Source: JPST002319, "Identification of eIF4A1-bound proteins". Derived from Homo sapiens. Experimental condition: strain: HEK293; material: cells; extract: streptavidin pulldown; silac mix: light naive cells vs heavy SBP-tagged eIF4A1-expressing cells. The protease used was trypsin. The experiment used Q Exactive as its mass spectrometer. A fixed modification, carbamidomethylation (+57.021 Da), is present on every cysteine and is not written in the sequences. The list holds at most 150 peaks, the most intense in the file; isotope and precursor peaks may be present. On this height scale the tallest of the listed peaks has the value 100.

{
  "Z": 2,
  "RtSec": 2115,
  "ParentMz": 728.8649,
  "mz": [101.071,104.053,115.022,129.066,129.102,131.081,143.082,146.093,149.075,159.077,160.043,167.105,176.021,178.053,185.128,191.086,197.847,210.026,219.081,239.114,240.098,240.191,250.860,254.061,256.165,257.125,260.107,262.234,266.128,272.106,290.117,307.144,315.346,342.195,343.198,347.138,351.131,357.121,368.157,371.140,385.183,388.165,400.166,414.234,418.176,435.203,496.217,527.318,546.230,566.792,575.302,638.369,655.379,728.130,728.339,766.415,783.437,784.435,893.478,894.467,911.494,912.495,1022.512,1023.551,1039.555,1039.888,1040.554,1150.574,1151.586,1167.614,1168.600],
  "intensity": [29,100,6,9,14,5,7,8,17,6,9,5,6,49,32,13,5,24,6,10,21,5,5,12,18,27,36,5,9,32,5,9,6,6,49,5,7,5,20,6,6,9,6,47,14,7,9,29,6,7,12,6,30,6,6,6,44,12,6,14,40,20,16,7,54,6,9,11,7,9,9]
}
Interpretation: ASMQQQQQLASAR[Label:13C(6)15N(4)] (0.99)
Modifications: a heavy SILAC label on R13
Formula: C51[13C]6H99N17[15N]4O21S
Precursor error: +1.7 ppm
Backbone bonds with an ion: 11 of 12
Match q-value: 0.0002
Protein: Chromatin target of PRMT1 protein (CHTOP, Q9Y3Y2)
Protein's organism: Homo sapiens
Precursor neutral mass: 1455.715 Da
Annotation:
  101.071 imm(Q)
  104.053 imm(M)
  131.081 a2+
  159.077 b2+
  185.128 y1+
  191.086 int(SM-CO)
  219.081 int(SM)
  256.165 y2+
  257.125 int(QQ)
  260.107 int(MQ)
  272.106 b3-H2O+
  290.117 b3+
  343.198 y3+
  347.138 int(SMQ)
  385.183 int(QQQ)
  388.165 int(MQQ)
  400.166 b4-H2O+
  414.234 y4+
  418.176 b4+
  527.318 y5+
  546.230 b5+
  575.302 y10-H2O++
  655.379 y6+
  766.415 y7-NH3+
  783.437 y7+
  784.435 y7+ iso1
  893.478 y8-H2O+
  894.467 y8-NH3+
  911.494 y8+
  912.495 y8+ iso1
  1039.555 y9+
  1040.554 y9+ iso1
  1167.614 y10+